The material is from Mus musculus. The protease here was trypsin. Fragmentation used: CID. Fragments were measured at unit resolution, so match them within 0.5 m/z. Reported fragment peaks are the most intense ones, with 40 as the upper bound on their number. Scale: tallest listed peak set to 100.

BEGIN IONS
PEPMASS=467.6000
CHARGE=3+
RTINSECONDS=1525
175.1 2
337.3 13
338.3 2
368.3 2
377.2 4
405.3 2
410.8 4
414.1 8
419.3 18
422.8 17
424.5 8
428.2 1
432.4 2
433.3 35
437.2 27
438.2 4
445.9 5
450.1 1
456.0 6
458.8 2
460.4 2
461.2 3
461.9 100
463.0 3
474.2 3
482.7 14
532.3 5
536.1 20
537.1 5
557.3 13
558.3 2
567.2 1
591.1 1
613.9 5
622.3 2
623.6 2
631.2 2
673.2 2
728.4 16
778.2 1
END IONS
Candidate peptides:
1) [TMT6plex]-VVEGNHVVYR [near certain, 99%]
Modifications: a TMT 6/10/11-plex tag on the N-terminus
Monoisotopic mass: 1399.7775 Da
Cleavages seen: 6 of 9
Protein: Cytohesin-3 (Cyth3, O08967)
Position in protein: 350-359
Protein's organism: Mus musculus
Observed mass: 1399.778 Da
Order taken from the database: V1-E3, G4-N5
Fragment annotation:
337.3  y5 2+
414.1  y7-NH3 2+ or y7-H2O 2+
419.3  y3-H2O
422.8  y7 2+
433.3  b6 2+
437.2  y3
438.2  y3 13C
461.9  precursor-H2O 3+
482.7  b7 2+
532.3  b8 2+
536.1  y4
537.1  y4 13C
557.3  b3
558.3  b3 13C
613.9  b9 2+
673.2  y5
728.4  b5